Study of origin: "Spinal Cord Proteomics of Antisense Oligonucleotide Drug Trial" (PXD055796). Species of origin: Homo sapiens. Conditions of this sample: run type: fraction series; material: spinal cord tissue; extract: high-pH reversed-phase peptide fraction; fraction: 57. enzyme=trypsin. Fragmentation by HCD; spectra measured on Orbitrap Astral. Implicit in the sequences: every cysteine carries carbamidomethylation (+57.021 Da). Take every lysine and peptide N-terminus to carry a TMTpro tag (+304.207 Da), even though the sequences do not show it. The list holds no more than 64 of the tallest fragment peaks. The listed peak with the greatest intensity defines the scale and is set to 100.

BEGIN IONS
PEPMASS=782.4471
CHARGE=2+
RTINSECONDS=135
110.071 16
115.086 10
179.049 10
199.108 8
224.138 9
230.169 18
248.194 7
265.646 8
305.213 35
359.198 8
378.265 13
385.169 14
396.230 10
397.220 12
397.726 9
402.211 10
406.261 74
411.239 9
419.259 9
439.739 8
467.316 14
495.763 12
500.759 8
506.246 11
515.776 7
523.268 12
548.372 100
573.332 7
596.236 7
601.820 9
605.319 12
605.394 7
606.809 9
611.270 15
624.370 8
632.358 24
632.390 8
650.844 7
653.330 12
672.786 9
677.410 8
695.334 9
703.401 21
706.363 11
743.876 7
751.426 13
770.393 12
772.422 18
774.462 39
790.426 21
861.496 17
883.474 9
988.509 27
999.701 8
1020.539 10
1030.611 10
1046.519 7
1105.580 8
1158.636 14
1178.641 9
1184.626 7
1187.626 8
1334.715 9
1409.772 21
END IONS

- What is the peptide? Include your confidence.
  TPEASPEPK (99%)

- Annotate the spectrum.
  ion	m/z
tag ion	305.213
a(1)	378.265
internal PEAS	385.169
b(1)	406.261
y(2)	548.372
internal PEASPE	611.270
b(3)	632.358
y(3)	677.410
b(4)	703.401
b(5)-18	772.422
y(4)	774.462
b(5)	790.426
y(5)	861.496
y(8)	1158.636

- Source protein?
  26S proteasome non-ATPase regulatory subunit 1 (PSMD1, Q99460), residues 311 to 319.

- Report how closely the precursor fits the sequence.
  The calculated m/z equals 782.4473; accordingly, the error equals -0.3 ppm.